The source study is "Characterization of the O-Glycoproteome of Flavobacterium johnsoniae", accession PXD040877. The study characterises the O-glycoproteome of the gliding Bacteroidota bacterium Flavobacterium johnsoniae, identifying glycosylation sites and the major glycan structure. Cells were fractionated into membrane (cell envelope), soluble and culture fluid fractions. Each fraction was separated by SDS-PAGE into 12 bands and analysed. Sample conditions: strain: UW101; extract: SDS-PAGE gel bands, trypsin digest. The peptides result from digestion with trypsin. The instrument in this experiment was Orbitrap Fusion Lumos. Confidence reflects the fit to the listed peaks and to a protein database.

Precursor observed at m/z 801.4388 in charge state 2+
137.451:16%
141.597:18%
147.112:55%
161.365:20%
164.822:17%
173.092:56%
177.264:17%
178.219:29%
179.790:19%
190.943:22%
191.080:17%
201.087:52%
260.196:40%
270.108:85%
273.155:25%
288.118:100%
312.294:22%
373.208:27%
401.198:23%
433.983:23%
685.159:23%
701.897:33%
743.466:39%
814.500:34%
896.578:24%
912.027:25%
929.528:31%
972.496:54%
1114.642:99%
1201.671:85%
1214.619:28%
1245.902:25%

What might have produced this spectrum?
AESLSGKDALIEQLK (confidence 0.99)

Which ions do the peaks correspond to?
y1 147.112, a2 173.092, b2 201.087, y2 260.196, b3-H2O 270.108, int. SGK 273.155, b3 288.118, a4 373.208, b4 401.198, y6 743.466, y7 814.500, y8 929.528, b10 972.496, y10 1114.642, y11 1201.671, b12 1214.619

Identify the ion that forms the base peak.
m/z 288.118 = b3; the first 3 residues (AES), charge 1+.

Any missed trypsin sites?
Yes, 1; the enzyme did not cut after K7.

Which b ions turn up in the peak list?
b2, b3, b4, b10 and b12.

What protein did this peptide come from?
Saccharopine dehydrogenase [NAD(+), L-lysine-forming] (Fjoh_4787, A5FAH7), residues 157 to 171.